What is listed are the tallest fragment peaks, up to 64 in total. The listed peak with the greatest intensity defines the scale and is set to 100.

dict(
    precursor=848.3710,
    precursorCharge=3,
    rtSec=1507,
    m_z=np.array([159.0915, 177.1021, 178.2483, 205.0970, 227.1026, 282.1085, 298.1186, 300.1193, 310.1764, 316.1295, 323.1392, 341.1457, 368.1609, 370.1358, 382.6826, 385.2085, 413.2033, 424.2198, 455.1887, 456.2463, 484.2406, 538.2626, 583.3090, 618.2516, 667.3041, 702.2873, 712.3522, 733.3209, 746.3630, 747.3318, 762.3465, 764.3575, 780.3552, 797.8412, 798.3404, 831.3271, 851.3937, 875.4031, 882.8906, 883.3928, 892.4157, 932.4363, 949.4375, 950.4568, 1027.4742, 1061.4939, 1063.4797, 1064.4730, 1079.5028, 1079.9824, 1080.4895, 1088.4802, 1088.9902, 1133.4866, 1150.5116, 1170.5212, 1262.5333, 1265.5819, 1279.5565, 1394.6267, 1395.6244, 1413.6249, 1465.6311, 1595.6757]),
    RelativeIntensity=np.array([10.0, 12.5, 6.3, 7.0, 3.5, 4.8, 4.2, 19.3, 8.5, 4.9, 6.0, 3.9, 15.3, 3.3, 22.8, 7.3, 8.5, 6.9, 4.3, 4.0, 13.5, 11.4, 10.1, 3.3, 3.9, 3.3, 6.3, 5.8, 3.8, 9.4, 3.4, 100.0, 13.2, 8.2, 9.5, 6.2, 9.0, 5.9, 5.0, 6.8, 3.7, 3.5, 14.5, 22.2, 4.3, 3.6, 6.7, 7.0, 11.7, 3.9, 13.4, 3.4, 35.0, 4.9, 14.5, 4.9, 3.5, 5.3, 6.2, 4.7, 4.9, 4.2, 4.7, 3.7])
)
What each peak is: no ion series assigned
Candidates, best first: unidentified

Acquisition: Origin (species): Homo sapiens. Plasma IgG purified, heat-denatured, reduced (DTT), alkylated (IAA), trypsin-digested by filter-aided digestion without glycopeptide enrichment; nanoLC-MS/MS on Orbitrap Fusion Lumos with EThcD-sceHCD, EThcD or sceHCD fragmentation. The proteins were cleaved with trypsin. Precursors were fragmented using HCD; instrument: Orbitrap Fusion Lumos.